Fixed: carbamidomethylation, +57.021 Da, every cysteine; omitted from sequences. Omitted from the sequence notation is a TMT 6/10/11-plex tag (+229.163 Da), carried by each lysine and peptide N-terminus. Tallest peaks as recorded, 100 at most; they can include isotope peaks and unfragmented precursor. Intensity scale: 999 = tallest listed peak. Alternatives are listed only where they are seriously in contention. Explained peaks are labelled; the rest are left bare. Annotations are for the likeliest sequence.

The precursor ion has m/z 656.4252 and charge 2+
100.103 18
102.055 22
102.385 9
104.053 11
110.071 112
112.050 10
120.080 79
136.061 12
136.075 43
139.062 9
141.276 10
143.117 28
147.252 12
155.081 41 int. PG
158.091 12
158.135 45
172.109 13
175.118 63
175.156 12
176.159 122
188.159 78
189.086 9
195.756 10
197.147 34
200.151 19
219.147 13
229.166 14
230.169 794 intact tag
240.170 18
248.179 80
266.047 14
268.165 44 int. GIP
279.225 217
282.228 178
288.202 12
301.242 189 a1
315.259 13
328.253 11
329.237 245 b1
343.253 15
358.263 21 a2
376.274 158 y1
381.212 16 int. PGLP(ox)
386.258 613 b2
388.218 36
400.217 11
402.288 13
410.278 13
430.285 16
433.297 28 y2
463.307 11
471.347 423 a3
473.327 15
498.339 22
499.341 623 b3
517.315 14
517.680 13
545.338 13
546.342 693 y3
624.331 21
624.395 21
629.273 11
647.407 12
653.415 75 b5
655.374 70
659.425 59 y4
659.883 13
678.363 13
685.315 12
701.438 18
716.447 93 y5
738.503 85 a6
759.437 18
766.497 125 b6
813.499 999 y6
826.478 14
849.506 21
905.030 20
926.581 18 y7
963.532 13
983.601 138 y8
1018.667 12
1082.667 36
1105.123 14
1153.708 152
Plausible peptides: {"VGIPGLP(ox)GK": 0.90}
Precursor mass error: +2.3 ppm | From protein: Fibrillar collagen NC1 domain-containing protein (NEMVEDRAFT_v1g205652, A7S288) | Position in protein: 145-153 | Precursor neutral mass: 1310.836 Da | Order not shown by the fragments: none

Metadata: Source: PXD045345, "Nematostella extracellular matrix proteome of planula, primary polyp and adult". Biological source: Nematostella vectensis. Sample details: material: decellularized mesoglea (extracellular matrix). The protein sample was treated with trypsin for digestion. The mass spectrometer used for acquisition was Q Exactive.